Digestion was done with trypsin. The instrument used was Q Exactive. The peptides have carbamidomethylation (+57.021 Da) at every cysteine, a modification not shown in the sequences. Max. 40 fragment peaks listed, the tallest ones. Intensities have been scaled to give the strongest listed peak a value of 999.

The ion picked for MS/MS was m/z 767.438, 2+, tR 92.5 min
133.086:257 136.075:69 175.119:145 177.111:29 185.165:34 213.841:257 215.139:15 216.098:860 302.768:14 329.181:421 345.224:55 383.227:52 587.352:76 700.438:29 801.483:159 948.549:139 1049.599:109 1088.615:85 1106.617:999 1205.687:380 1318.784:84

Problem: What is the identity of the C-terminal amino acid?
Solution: That is arginine (R).

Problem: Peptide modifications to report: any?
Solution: No, nothing to report.

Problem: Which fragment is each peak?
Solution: {"y1 +R": 175.119, "y3 +AV": 345.224, "y5 +LE": 587.352, "y6 +L": 700.438, "y7 +T": 801.483, "y8 +F": 948.549, "y9 +T": 1049.599, "y10 +G": 1106.617, "y11 +V": 1205.687, "b2 +TN": 216.098, "b3 +L": 329.181, "y10-H2O": 1088.615, "int(TL)": 215.139}

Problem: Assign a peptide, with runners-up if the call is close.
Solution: TNLVGTFTLLEAVR [very high]

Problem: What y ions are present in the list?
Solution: y1, y3, y5, y6, y7, y8, y9, y10 and y11.